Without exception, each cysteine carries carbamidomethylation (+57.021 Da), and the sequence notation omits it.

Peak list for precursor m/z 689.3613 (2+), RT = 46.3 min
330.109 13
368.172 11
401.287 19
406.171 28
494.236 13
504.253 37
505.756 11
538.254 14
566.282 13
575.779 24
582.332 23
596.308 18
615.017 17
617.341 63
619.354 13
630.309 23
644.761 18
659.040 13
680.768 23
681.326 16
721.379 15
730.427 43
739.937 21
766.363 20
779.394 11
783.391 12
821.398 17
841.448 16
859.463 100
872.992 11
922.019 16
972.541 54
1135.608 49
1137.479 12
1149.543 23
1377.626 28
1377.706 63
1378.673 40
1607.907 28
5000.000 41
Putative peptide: NQYIELINQSR (near certain, 99%)
Modified residues: none; Elemental formula: C59H96N18O20; Calculated monoisotopic mass: 1376.7048 Da; Precursor error: +2.3 ppm; Share of listed intensity explained: 44%; Bonds covered: 6 of 10; Residues the ladder does not order: N1-Q2, N8-R11
Fragment annotation:
504.253 y4
617.341 y5
730.427 y6
859.463 y7
972.541 y8
1135.608 y9
406.171 b3
841.448 y7-H2O
1377.706 parent

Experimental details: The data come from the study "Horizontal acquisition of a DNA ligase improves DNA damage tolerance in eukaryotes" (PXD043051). Species of origin: Adineta vaga. Conditions of this sample: material: whole animal soluble protein extract. Peptides were generated by digestion with trypsin. Note that the instrument was timsTOF Pro.